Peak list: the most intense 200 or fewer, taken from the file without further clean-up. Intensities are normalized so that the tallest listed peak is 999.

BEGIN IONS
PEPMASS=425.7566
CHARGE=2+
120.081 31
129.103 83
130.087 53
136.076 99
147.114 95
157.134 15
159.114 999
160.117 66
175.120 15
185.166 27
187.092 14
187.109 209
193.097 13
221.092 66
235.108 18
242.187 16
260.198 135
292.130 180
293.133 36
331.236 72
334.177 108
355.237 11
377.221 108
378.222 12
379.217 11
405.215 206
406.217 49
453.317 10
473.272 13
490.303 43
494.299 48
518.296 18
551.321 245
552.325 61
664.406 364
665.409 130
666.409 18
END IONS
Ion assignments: 147.114 is y1 +K; 260.198 is y2 +I; 331.236 is y3 +A; 494.299 is y4 +Y; 551.321 is y5 +G; 664.406 is y6 +I; 187.109 is b2 +SV; 129.103 is y1-H2O; 130.087 is y1-NH3; 242.187 is y2-H2O; 159.114 is a2; 193.097 is int GY-CO; 221.092 is int GY; 235.108 is int YA; 292.130 is int GYA; 334.177 is int IGY; 405.215 is int IGYA; 136.076 is imm. Y; 160.117 is a2 isotope; 293.133 is int GYA isotope; 406.217 is int IGYA isotope; 552.325 is y5 isotope; 665.409 is y6 isotope; 666.409 is y6 2nd isotope
Matches:
  SVIGYAIK | 0.99
Formula: C40H67N9O11
Explained intensity: 91%
Precursor neutral mass: 849.499 Da

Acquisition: Sampled organism(s): Arabidopsis thaliana. Sample details: strain: Col-0; genotype: wild type; material: seedlings (cotyledons); treatment: none (no lincomycin); time: 6 days after sowing; extract: soluble protein fraction. Digestion: trypsin. The instrument was Q Exactive.